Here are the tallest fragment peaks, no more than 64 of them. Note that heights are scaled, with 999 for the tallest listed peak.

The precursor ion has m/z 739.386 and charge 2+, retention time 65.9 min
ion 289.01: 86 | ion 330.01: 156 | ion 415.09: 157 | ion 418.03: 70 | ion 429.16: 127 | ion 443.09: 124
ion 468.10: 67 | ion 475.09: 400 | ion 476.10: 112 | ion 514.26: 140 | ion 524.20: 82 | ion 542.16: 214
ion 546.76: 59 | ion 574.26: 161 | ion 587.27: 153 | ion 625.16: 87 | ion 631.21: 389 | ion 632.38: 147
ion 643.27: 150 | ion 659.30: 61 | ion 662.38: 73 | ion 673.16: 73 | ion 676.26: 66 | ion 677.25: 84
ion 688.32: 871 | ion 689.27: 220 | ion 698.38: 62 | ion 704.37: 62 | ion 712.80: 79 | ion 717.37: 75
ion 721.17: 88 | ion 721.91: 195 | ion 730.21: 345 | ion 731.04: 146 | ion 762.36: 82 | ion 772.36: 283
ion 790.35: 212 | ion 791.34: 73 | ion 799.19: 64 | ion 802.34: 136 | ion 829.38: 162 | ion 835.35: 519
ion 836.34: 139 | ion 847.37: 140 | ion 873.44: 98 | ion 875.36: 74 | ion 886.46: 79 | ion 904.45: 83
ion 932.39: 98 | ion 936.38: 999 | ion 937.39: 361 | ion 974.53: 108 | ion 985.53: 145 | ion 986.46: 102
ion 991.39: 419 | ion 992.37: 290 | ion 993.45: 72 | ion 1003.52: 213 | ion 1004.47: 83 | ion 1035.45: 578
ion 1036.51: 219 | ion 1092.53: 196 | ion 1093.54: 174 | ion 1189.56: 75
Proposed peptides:
1) LTDIVTFGGVGENR (confidence 0.99)
Molecular formula: C64H104N18O22
Monoisotopic mass: 1476.7573 Da
Protein: Heavy metal translocating P-type ATPase (HLI17_00660, A0A7Y2QZY6)
Location: 542-555
Measured neutral mass: 1476.757 Da
Peak labels:
289.01  y2
330.01  b3
415.09  a4
443.09  b4
475.09  y4
476.10  y4 isotope
514.26  a5
524.20  b5-H2O
542.16  b5
574.26  y5
631.21  y6
643.27  b6
688.32  y7
689.27  y7 isotope
730.21  prec-H2O++
762.36  a7
772.36  b7-H2O
790.35  b7
791.34  b7 isotope
829.38  b8-H2O
835.35  y8
836.34  y8 isotope
847.37  b8
886.46  b9-H2O
904.45  b9
936.38  y9
937.39  y9 isotope
985.53  b10-H2O
986.46  b10-H2O isotope
1003.52  b10
1004.47  b10 isotope
1035.45  y10
1036.51  y10 isotope
1189.56  b12

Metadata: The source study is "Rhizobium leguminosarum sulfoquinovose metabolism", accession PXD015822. Sample origin: Rhizobium cf. leguminosarum. Experimental condition: material: whole cell lysate; treatment: sulfoquinovose. Enzymatic digestion was performed using trypsin. Acquisition: CID on LTQ Orbitrap Elite. The fragment scans are low resolution (about ±0.5 m/z).